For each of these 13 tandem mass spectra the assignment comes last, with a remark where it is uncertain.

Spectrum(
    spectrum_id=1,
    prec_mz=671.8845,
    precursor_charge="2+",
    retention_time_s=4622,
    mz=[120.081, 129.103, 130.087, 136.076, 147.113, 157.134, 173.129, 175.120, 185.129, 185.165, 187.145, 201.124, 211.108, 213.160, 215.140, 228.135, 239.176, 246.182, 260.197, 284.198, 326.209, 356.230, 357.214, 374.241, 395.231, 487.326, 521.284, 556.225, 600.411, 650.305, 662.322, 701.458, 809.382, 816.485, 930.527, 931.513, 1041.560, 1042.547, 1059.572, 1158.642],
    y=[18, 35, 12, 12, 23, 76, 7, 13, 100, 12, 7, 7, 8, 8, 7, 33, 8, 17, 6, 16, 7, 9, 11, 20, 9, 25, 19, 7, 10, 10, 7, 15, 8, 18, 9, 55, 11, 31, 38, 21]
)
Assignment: ALVQN(+0.98)DTLLQVK
Match confidence: 98%
Ion assignments: {"y1-H2O": 129.10, "y1-NH3": 130.09, "y1": 147.11, "a2": 157.13, "b2": 185.13, "internal LV-CO": 185.17, "internal TL-CO": 187.15, "internal LV": 213.16, "internal TL": 215.14, "internal VQ": 228.14, "y2": 246.18, "b3": 284.20, "y3-H2O": 356.23, "y3-NH3": 357.21, "y3": 374.24, "b4-NH3": 395.23, "y4": 487.33, "y9-H2O++": 521.28, "y5": 600.41, "y6": 701.46, "y7": 816.49, "y8": 931.51, "y9-H2O": 1041.56, "y9-NH3": 1042.55, "y9": 1059.57, "y10": 1158.64}

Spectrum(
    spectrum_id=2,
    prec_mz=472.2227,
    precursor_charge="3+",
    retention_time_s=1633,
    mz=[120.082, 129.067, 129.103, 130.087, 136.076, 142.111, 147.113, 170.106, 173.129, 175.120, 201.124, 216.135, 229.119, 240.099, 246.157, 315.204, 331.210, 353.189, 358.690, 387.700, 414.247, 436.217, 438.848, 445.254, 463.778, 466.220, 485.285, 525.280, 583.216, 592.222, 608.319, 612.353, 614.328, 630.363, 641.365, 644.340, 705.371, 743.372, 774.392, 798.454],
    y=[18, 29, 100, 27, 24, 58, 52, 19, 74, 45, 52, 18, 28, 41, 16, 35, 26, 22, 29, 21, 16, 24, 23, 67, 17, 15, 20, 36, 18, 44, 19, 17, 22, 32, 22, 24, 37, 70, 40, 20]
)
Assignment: QQASKS(+79.97)PYNGVR
Match confidence: 90%
Lower-ranked matches: QQAS(+79.97)KSPYNGVR, 5%
The peaks do not settle the modification site.
Ion assignments, assuming the first: {"Imm-Y": 136.08, "y1": 175.12, "b2-NH3": 240.10, "y3": 331.21, "y6++": 353.19, "y7-H3PO4++": 387.70, "y4": 445.25, "parent-H2O+++": 466.22, "b5-H2O": 525.28, "y5": 608.32, "y6": 705.37, "y7-H3PO4": 774.39}

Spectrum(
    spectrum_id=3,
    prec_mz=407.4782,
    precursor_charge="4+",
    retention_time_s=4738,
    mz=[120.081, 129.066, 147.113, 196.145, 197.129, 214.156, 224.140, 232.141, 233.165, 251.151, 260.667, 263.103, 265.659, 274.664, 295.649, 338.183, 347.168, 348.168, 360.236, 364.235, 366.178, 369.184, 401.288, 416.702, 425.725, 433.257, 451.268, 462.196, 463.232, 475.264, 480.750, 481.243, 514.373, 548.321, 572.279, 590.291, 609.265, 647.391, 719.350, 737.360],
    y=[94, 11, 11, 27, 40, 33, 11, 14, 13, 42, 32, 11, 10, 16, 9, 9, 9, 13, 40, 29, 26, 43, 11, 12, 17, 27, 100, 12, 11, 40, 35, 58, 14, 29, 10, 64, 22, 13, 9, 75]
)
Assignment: LHLSPVQIFDDGRK as its M+2 isotope
Match confidence: 99%
Ion assignments: {"Imm-F": 120.08, "y1": 147.11, "internal PV": 197.13, "b2": 251.15, "internal FD": 263.10, "b5-H2O++": 265.66, "b5++": 274.66, "y5++": 295.65, "internal HLS": 338.18, "y3": 360.24, "b3": 364.24, "y6++": 369.18, "y7++": 425.73, "b4-H2O": 433.26, "b4": 451.27, "y4": 475.26, "y8-H2O++": 480.75, "y8-NH3++": 481.24, "b5": 548.32, "y5-H2O": 572.28, "y5": 590.29, "b6": 647.39, "y6-H2O": 719.35, "y6": 737.36}

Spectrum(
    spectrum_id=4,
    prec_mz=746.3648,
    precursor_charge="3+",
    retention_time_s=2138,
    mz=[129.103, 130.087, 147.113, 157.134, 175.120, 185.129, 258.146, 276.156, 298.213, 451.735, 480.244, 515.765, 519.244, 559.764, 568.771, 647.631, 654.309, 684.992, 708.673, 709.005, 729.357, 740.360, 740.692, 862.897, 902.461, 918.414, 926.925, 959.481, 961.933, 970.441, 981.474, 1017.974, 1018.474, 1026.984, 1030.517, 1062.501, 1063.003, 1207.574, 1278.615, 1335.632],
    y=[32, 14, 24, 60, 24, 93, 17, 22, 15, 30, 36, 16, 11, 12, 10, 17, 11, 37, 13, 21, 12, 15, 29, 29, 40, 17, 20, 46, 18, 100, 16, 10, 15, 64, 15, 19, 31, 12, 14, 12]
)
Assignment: not identified

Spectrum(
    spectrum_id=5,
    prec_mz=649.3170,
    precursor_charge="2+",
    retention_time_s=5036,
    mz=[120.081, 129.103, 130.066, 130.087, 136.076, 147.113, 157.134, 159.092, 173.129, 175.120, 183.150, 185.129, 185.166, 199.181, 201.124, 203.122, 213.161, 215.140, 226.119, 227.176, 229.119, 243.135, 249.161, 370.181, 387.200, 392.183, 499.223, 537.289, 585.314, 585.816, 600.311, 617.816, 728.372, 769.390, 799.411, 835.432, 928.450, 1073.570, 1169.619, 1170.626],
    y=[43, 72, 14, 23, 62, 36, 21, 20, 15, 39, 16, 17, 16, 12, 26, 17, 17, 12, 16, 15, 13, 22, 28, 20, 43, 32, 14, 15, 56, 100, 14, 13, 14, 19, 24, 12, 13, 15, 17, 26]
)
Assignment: C(+39.99)ILEAQNVPDR
Match confidence: 70%
Lower-ranked matches: something unlisted, 30%
Ion assignments: {"y1": 175.12, "b3": 370.18, "y3": 387.20, "b4": 499.22, "y5": 600.31, "y6": 728.37, "y7": 799.41, "y8": 928.45}

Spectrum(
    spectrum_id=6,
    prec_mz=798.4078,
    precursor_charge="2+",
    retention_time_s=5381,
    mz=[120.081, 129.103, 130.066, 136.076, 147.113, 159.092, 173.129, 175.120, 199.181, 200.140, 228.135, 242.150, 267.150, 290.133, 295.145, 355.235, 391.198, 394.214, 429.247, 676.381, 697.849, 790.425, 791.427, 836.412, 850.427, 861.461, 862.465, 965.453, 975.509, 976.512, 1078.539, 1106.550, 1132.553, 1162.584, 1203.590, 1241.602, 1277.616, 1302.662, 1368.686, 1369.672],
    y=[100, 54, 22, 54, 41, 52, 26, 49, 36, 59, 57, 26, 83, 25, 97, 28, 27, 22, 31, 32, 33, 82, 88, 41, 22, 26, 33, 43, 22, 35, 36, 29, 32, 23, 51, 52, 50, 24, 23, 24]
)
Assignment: NIYVLQELDNPGAK and a sodium ion in place of a proton (+21.982 Da), position not fixed by the fragments
Match confidence: 40%
Lower-ranked matches: something unlisted, 60%
Ion assignments: {"y1-H2O": 129.10, "Imm-Y": 136.08, "y1": 147.11, "a2": 200.14, "b2": 228.14, "b3": 391.20, "y10": 1106.55, "y12": 1368.69}

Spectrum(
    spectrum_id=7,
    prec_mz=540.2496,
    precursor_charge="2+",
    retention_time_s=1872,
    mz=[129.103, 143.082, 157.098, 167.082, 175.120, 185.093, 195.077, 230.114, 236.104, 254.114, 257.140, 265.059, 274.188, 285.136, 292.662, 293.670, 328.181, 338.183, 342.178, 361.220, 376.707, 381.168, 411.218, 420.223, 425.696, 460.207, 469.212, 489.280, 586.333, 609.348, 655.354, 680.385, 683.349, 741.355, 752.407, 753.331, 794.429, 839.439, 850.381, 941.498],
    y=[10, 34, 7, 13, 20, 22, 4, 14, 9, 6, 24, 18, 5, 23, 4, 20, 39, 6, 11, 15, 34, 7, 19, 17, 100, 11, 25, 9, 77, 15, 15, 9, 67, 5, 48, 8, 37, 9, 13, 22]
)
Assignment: AASPS(+79.97)PQSVR
Match confidence: 99%
Ion assignments: {"b2": 143.08, "internal SP-CO": 157.10, "internal SP-H2O": 167.08, "y1": 175.12, "internal SP": 185.09, "b3": 230.11, "internal PS(+79.97)": 265.06, "y2": 274.19, "y5++": 293.67, "y6-H3PO4++": 328.18, "y3": 361.22, "y7-H3PO4++": 376.71, "y8-H3PO4++": 420.22, "y7++": 425.70, "y8-H2O++": 460.21, "y8++": 469.21, "y4": 489.28, "y5": 586.33, "y6-H3PO4": 655.35, "y7-H3PO4": 752.41, "y6": 753.33, "y8-H3PO4": 839.44, "y7": 850.38}

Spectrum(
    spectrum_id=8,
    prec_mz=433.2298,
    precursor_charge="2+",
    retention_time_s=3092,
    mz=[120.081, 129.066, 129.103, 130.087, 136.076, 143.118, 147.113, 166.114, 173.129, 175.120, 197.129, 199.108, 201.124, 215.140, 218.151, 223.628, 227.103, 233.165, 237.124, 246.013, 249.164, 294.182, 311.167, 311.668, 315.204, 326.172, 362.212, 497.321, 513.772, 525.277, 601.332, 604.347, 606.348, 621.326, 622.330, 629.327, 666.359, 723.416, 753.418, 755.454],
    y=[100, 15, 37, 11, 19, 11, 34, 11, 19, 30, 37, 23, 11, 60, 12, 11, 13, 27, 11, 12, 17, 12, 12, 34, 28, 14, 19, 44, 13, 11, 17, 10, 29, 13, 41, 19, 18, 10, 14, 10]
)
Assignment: EIAQEFK as its M+1 isotope
Match confidence: 80%
Lower-ranked matches: something unlisted, 20%
Ion assignments: {"Imm-F": 120.08, "y1-H2O": 129.10, "y1-NH3": 130.09, "y1": 147.11, "a2": 215.14, "y2": 294.18, "y5++": 311.67, "y5": 622.33}

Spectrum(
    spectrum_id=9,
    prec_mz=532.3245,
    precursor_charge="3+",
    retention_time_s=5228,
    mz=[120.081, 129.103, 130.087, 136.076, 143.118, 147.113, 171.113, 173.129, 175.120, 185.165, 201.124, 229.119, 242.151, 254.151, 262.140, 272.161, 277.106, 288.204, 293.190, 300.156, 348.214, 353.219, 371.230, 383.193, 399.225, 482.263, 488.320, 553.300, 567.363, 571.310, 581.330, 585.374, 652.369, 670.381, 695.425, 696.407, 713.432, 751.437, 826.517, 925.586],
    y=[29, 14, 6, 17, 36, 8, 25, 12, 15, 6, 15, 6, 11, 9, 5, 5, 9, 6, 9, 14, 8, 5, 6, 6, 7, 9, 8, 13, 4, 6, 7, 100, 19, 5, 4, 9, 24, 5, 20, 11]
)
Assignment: unknown

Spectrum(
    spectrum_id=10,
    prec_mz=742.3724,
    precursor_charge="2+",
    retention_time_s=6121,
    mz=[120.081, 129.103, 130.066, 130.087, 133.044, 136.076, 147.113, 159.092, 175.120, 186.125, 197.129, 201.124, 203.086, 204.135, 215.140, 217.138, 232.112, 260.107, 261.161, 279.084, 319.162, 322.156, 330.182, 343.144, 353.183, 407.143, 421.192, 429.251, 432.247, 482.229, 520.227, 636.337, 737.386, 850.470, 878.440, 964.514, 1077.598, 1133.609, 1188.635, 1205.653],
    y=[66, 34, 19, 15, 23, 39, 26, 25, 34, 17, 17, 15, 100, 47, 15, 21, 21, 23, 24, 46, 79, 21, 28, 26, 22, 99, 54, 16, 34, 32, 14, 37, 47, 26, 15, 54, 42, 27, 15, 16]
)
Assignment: M(+15.99)MQINLTGFLN(+0.98)GK
Match confidence: 60%
Lower-ranked matches: MM(+15.99)QINLTGFLN(+0.98)GK, 40%
The peaks do not settle the modification site.
Ion assignments, assuming the first: {"Imm-F": 120.08, "y1-H2O": 129.10, "y1-NH3": 130.09, "y1": 147.11, "y2-H2O": 186.13, "internal LT-H2O": 197.13, "y2": 204.14, "internal LT": 215.14, "internal MQ-CO": 232.11, "internal MQ": 260.11, "internal FL": 261.16, "b2": 279.08, "y3": 319.16, "b3-CH4SO": 343.14, "b3": 407.14, "y4": 432.25, "b4": 520.23, "y6": 636.34, "y7": 737.39, "y8": 850.47, "y9": 964.51, "y10": 1077.60, "y11-NH3": 1188.64, "y11": 1205.65}

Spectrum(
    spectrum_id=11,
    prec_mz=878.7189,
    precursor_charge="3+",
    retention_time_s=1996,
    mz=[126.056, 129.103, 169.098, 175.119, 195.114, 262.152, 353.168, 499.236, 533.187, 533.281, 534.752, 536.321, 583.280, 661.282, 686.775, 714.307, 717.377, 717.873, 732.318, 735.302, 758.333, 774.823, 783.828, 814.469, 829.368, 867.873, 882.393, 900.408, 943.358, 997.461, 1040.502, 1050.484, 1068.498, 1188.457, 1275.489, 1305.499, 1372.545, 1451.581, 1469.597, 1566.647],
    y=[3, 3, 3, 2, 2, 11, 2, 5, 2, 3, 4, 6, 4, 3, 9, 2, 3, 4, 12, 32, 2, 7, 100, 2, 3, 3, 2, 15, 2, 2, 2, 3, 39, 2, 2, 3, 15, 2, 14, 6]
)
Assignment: SGDGSEKAPAPAPPPSGSTSC(+47.98)GDRDSR
Match confidence: 85%
Lower-ranked matches: something unlisted, 15%
Ion assignments: {"internal AP": 169.10, "y1": 175.12, "internal PP": 195.11, "y2": 262.15, "y6++": 353.17, "b11++": 499.24, "b6": 533.19, "y4": 533.28, "b12++": 534.75, "b13++": 583.28, "b7": 661.28, "y13++": 686.78, "b8-H2O": 714.31, "b8": 732.32, "y14++": 735.30, "y15-H2O++": 774.82, "y15++": 783.83, "b9": 829.37, "y17++": 867.87, "b10-H2O": 882.39, "b10": 900.41, "y8": 943.36, "b11": 997.46, "a12": 1040.50, "b12-H2O": 1050.48, "b12": 1068.50, "y11": 1188.46, "y12": 1275.49, "y13": 1372.55, "y14-H2O": 1451.58, "y14": 1469.60, "y15": 1566.65}

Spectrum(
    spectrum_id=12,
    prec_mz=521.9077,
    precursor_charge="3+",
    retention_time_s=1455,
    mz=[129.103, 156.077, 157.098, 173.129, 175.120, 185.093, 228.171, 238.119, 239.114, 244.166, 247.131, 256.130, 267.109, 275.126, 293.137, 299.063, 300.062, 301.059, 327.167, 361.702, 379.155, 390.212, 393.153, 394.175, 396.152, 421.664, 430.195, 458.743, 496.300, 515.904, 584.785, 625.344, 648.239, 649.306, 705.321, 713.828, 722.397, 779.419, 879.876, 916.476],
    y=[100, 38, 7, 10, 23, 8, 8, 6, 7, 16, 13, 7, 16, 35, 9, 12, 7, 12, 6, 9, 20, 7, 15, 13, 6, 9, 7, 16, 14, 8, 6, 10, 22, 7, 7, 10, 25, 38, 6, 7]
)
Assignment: HEEHDHGPEALHR
Match confidence: 99%
Ion assignments: {"y1": 175.12, "a2": 239.11, "b2": 267.11, "y6++": 361.70, "y7++": 390.21, "b6++": 393.15, "b3": 396.15, "b7++": 421.66, "y8++": 458.74, "y4": 496.30, "parent-H2O+++": 515.90, "y10++": 584.79, "y5": 625.34, "b5": 648.24, "y11++": 649.31, "y12-NH3++": 705.32, "y12++": 713.83, "y6": 722.40, "y7": 779.42, "y8": 916.48}

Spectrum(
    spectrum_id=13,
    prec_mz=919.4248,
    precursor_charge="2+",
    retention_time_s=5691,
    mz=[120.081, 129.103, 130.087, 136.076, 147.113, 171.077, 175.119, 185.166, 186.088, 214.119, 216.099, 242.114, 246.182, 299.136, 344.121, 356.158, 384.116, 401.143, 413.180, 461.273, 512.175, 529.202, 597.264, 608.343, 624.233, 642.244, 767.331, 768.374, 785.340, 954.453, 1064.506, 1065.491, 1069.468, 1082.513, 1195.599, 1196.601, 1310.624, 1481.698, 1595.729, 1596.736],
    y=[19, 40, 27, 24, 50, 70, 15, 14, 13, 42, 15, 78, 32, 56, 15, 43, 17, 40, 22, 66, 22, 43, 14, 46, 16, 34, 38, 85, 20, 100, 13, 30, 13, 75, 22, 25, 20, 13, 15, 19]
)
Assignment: (+43.01)-AGAGGGNDIQWC(+57.02)FSQVK
Match confidence: 70%
Lower-ranked matches: something unlisted, 30%
Ion assignments: {"Imm-F": 120.08, "y1-H2O": 129.10, "y1-NH3": 130.09, "y1": 147.11, "internal GAG": 186.09, "internal SQ": 216.10, "y2": 246.18, "internal GGND": 344.12, "y4": 461.27, "y5": 608.34, "y6": 768.37, "y7": 954.45, "y8-H2O": 1064.51, "y8-NH3": 1065.49, "y8": 1082.51, "y9": 1195.60, "y9 M+1": 1196.60, "y10": 1310.62, "y12": 1481.70, "y14": 1595.73, "y14 M+1": 1596.74}

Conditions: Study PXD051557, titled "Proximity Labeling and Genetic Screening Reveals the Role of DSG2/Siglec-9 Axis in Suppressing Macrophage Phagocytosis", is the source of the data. Organism(s): Homo sapiens. Recorded for this sample: strain: A375 melanoma cell line; material: cells; extract: streptavidin enrichment of biotinylated proteins. Proteins were cut into peptides with trypsin. Fragmentation: HCD; instrument: Q Exactive.